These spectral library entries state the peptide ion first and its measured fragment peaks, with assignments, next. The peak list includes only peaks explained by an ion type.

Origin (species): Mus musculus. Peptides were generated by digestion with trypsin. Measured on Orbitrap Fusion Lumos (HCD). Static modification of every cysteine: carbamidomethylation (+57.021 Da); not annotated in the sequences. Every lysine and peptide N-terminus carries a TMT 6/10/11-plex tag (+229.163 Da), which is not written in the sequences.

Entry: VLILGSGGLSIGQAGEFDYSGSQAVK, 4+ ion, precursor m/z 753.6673
> 136.075 17 = immonium Y
> 187.071 15 = internal GE
> 230.169 17 = cleaved tag
> 376.274 85 = y1
> 442.321 21 = b2
> 475.342 70 = y2
> 546.379 70 = y3
> 555.405 53 = b3
> 668.488 46 = b4
> 674.439 15 = y4
> 725.509 18 = b5
> 812.540 19 = b6
> 818.489 30 = y6
> 869.560 15 = b7
> 905.521 37 = y7
> 926.583 100 = b8
> 1039.665 33 = b9
> 1068.585 19 = y8
> 1108.686 51 = b10-H2O
> 1126.696 25 = b10
> 1183.611 16 = y9
> 1330.680 15 = y10
ID confidence: 0.99

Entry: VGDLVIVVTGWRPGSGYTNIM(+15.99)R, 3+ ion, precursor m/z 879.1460
> 159.091 3 = immonium W
> 175.119 9 = y1
> 230.170 18 = cleaved tag
> 301.243 4 = a1
> 329.238 6 = b1
> 501.287 21 = b3
> 614.371 11 = b4
> 685.445 3 = a5
> 713.439 23 = b5
> 762.959 6 = b12 2+
> 826.523 20 = b6
> 857.813 100 = prec-CH4SO 3+
> 925.591 12 = b7
> 1024.658 6 = b8
> 1044.079 4 = b18 2+
> 1047.521 26 = y10-CH4SO
> 1101.099 14 = b19 2+
ID confidence: 0.99

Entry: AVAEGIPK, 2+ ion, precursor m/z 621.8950
> 230.170 47 = cleaved tag
> 273.212 10 = a1
> 301.207 27 = b1
> 372.281 8 = a2
> 376.276 11 = y1
> 400.276 21 = b2
> 471.313 14 = b3
> 473.329 100 = y2
> 572.361 5 = a4
> 600.356 19 = b4
> 643.434 12 = y4
> 657.377 51 = b5
> 742.466 22 = a6
> 770.461 40 = b6
> 772.477 9 = y5
> 843.513 14 = y6
> 942.581 8 = y7
ID confidence: 0.99

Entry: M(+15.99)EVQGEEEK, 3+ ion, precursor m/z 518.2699
> 230.170 38 = cleaved tag
> 376.276 100 = y1
> 377.206 25 = b1
> 442.250 36 = b2-CH4SO
> 478.253 9 = a2
> 487.308 15 = y2-H2O
> 505.319 62 = y2
> 506.249 88 = b2
> 541.319 24 = b3-CH4SO
> 577.322 13 = a3
> 605.317 50 = b3
> 616.351 17 = y3-H2O
> 634.361 59 = y3
> 669.377 27 = b4-CH4SO
> 726.399 20 = b5-CH4SO
> 733.376 19 = b4
> 790.398 18 = b5
> 802.416 9 = y5-H2O
> 820.425 37 = y5
ID confidence: 0.99

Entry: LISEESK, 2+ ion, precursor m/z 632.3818
> 230.170 100 = cleaved tag
> 315.260 32 = a1
> 343.254 63 = b1
> 376.276 20 = y1
> 428.344 8 = a2
> 456.339 31 = b2
> 463.308 27 = y2
> 543.371 13 = b3
> 574.340 3 = y3-H2O
> 592.351 20 = y3
> 623.377 11 = prec-H2O 2+
> 644.419 7 = a4
> 654.403 3 = b4-H2O
> 672.413 19 = b4
> 703.383 3 = y4-H2O
> 721.394 14 = y4
> 773.461 7 = a5
> 790.414 4 = y5-H2O
> 801.456 24 = b5
> 808.425 68 = y5
> 888.489 10 = b6
> 903.498 4 = y6-H2O
> 921.509 57 = y6
ID confidence: 0.95

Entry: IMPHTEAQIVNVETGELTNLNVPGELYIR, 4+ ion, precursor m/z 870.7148
> 175.119 7 = y1
> 214.118 5 = internal VN
> 228.134 5 = internal NL
> 284.124 7 = internal PGE
> 354.707 5 = b4 2+
> 396.225 4 = b5-H2O 2+
> 397.208 7 = internal PGEL
> 405.230 6 = b5 2+
> 460.746 6 = b6-H2O 2+
> 469.752 15 = b6 2+
> 474.295 12 = b2
> 505.271 22 = b7 2+
> 560.271 4 = internal PGELY
> 560.295 6 = b8-H2O 2+
> 564.350 10 = y4
> 569.300 77 = b8 2+
> 625.842 40 = b9 2+
> 675.376 25 = b10 2+
> 708.406 10 = b4
> 732.397 34 = b11 2+
> 750.414 9 = y6
> 781.932 18 = b12 2+
> 830.441 6 = y7-NH3
> 846.453 10 = b13 2+
> 847.467 100 = y7
> 938.496 6 = b6
> 946.535 15 = y8
> 990.009 5 = b16 2+
> 1009.533 7 = b7
> 1060.578 35 = y9
> 1137.592 12 = b8
> 1173.663 10 = y10
> 1250.677 9 = b9
> 1287.705 11 = y11
> 1349.746 7 = b10
> 1388.753 8 = y12
ID confidence: 0.99